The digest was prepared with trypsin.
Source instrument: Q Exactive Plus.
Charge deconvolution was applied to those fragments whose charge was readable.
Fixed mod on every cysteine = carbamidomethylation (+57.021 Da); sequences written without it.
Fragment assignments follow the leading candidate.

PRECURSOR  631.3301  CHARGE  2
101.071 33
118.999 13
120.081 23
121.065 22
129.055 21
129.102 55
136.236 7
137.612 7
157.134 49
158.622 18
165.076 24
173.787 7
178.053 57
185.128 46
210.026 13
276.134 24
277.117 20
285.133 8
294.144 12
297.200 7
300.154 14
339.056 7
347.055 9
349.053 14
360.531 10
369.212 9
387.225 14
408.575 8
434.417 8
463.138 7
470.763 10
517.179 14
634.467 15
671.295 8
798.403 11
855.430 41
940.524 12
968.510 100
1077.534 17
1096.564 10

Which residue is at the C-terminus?
Phenylalanine (F)

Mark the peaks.
y2 +QF	294.14
y10	1077.53
b2 +LA	185.13
b3 +D	300.15
b8	798.40
b9 +G	855.43
b10 +L	968.51
b11 +Q	1096.56
y2-H2O	276.13
y2-NH3	277.12
a2	157.13
imm(Q)	101.07
imm(F)	120.08

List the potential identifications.
LADAAREAGLQF - near certain

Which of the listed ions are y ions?
y2 and y10.